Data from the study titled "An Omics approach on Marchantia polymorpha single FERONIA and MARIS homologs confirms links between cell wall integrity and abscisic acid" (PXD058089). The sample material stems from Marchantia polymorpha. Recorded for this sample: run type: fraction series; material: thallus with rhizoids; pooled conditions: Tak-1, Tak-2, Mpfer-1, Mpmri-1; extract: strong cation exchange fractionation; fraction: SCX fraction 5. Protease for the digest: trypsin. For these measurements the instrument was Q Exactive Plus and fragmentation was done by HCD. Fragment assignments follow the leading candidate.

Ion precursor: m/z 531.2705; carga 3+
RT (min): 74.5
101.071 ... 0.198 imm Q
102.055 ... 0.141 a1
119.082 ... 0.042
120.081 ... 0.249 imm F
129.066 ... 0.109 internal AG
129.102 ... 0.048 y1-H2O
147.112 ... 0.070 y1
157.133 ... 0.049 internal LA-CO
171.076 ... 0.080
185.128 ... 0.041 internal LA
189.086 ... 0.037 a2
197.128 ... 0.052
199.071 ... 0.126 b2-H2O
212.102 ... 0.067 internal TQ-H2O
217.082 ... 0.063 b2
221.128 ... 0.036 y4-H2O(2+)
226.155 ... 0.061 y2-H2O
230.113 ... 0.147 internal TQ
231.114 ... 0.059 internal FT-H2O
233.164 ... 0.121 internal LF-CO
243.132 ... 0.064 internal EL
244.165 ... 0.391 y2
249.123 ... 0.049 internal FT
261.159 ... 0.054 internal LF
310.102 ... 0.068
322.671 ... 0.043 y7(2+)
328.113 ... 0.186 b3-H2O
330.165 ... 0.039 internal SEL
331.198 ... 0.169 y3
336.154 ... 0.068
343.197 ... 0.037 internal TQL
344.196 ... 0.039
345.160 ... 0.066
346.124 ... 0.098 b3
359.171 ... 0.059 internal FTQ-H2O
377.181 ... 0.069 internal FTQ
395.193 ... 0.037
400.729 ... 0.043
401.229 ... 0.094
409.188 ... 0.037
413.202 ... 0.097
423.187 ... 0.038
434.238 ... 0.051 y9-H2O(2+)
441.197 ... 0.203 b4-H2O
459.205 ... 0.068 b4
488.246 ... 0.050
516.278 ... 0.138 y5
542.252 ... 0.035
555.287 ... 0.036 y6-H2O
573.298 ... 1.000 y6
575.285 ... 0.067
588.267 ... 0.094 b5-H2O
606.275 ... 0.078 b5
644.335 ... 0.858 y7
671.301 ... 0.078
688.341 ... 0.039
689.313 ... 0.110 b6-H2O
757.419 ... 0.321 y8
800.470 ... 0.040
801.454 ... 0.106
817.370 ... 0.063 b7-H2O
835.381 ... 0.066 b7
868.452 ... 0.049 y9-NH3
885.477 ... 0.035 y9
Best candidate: ESELFTQLAGGQSPK (99%)
Elemental formula: C69H110N18O25
Calculated mass: 1590.7890 Da
Mass error: +0.5 ppm
Source protein: carbonic anhydrase (AXG93_1865s1160, A0A176WG83)
Observed mass: 1590.790 Da
Order not shown by the fragments: E1-S2, G11-Q12